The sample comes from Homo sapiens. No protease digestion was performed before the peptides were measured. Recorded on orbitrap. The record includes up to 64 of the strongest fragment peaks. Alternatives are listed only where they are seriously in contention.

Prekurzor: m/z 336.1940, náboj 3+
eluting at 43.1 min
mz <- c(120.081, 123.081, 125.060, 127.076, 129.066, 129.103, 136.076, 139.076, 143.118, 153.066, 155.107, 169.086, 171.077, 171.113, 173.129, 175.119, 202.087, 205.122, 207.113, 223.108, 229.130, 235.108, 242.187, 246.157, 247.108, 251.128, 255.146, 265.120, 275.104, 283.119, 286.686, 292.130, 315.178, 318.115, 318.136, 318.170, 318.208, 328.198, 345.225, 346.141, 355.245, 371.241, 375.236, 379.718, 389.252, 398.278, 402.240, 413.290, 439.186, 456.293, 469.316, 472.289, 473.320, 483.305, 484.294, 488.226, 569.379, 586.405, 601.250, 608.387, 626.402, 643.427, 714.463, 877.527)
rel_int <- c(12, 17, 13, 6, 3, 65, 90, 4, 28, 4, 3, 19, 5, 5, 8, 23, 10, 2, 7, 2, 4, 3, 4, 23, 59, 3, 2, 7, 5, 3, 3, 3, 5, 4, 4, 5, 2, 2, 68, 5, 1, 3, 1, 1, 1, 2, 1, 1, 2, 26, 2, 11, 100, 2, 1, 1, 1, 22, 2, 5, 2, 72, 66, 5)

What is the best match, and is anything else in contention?
EYAGLKVAR
Confidence in the match: confident, 99%

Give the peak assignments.
int(AG) (129.07); imm(Y) (136.08); int(GL-CO) (143.12); int(GL) (171.11); y1 (175.12); int(YA-CO) (207.11); y2-NH3 (229.13); int(YA) (235.11); int(LK) (242.19); y2 (246.16); a2 (265.12); b2-H2O (275.10); int(YAG) (292.13); y3-NH3 (328.20); y3 (345.23); b3-H2O (346.14); int(GLKV) (398.28); y4-NH3 (456.29); y4 (473.32); y5-NH3 (569.38); y5 (586.41); y6-NH3 (626.40); y6 (643.43); y7 (714.46); y8 (877.53)

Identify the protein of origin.
Roundabout homolog 1 (ROBO1, Q9Y6N7), residues 1412 to 1420.

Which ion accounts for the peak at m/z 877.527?
m/z 877.527 is labelled y8, which refers to the last 8 residues (YAGLKVAR), charge 1+.

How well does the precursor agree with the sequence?
Error in ppm: -0.6 (calculated m/z 336.1942).